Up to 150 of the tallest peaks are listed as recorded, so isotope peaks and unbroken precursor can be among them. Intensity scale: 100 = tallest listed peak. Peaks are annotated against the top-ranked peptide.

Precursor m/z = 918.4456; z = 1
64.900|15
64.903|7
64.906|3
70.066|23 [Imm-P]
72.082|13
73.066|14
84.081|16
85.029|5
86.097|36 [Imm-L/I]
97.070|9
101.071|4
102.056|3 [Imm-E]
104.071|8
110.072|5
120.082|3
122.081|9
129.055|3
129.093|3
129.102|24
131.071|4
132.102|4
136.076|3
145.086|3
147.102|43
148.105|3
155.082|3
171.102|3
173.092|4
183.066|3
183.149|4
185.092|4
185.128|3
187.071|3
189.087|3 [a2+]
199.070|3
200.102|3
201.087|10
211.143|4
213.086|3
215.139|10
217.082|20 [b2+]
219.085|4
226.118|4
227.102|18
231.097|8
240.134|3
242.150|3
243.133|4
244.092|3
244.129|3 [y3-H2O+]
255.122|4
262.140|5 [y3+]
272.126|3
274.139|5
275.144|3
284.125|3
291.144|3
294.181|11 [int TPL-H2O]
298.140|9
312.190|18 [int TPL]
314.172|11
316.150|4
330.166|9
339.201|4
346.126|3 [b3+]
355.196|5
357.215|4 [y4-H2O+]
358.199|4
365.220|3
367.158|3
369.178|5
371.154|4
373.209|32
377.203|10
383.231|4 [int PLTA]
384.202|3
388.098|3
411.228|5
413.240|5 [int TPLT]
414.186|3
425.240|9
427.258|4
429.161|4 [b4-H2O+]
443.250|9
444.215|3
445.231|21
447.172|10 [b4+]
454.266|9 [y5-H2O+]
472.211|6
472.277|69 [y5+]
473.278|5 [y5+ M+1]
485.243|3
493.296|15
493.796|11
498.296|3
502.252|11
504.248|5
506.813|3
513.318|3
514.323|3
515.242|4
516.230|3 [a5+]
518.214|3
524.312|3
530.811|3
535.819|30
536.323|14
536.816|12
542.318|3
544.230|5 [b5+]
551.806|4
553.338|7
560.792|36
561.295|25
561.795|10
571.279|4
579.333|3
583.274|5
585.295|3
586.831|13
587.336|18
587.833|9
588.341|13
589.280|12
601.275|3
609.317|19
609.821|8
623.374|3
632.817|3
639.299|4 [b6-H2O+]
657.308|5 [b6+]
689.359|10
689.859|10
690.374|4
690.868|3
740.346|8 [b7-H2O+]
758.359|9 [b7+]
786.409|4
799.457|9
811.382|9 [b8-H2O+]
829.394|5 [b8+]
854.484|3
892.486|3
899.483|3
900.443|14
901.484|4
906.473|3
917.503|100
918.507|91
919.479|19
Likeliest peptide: SEETPLTAA
Confidence in the match: very high
PTMs: none | Chemical formula: C38H63N9O17 | Intensity explained: 20% | Backbone bonds with an ion: 7 of 8 | Neutral mass: 917.438 Da

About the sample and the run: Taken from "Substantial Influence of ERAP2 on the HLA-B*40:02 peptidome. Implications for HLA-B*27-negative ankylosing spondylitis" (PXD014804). Sample species: Homo sapiens. The study asks how the aminopeptidase ERAP2 shapes the peptide repertoire presented by HLA-B*40:02, an MHC class I allele linked to ankylosing spondylitis. HLA-B*40:02-bound peptides from wild-type and CRISPR ERAP2-knockout C1R-B*40:02 transfectant cells were compared by label-free quantitative LC-MS/MS, with three independent preparations per cell line. Sample details: strain: HMy2.C1R transfected with HLA-B*40:02; material: B lymphoblastoid cells; extract: HLA class I-bound peptides (W6/32 immunoaffinity, acid elution). Which protease was used? None; the peptides were measured undigested. Mass spectrometer Q Exactive, fragmentation HCD.